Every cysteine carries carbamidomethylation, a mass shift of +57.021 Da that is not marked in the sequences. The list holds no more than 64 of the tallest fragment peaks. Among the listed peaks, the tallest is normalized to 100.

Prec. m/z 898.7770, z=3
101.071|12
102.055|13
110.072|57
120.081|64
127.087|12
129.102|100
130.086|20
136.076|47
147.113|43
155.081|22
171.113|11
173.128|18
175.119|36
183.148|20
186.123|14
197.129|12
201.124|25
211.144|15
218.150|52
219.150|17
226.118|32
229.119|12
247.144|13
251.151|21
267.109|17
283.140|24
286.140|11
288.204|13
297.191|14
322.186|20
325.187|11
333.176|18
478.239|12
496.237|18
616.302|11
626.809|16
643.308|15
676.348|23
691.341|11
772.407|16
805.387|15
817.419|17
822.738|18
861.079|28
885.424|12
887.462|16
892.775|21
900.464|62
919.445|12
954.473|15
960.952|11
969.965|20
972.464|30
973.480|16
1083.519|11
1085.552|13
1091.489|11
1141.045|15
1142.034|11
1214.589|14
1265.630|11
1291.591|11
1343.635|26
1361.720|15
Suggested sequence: IN[+0.9840]GKDSIEKEHVEEISELFYDAK (prob. 99%)
Modifications: deamidation on N2; Theoretical neutral mass: 2693.3072 Da; Matched intensity: 58%; Bond coverage: 17 of 22; Protein: RuvB-like 1 (RUVBL1, Q9Y265); Residues: 419-441; Organism: Homo sapiens
What each peak is: 102.055 is imm. E; 110.072 is imm. H; 120.081 is imm. F; 129.102 is y1-H2O; 130.086 is y1-NH3; 136.076 is imm. Y; 147.113 is y1; 186.123 is int(GK); 201.124 is a2; 218.150 is y2; 229.119 is b2; 267.109 is int(EH); 286.140 is b3; 333.176 is y3; 496.237 is y4; 626.809 is b11^2; 643.308 is y5; 676.348 is b12^2; 805.387 is b14^2; 822.738 is y21^3; 861.079 is y22^3; 885.424 is y7; 892.775 is parent-H2O^3; 960.952 is b17-H2O^2; 969.965 is b17^2; 972.464 is y8; 1083.519 is y18^2; 1085.552 is y9; 1141.045 is y19^2; 1214.589 is y10; 1343.635 is y11

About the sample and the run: The sample derives from Homo sapiens. Conditions of this sample: strain: primary erythroid progenitor (CFU-E) cells; material: whole cell lysate; clinical group: healthy donor; treatment: unstimulated, growth factor deprived; method: label-free LC-MS/MS, Q Exactive. Cleaved with trypsin. Fragmentation technique: HCD.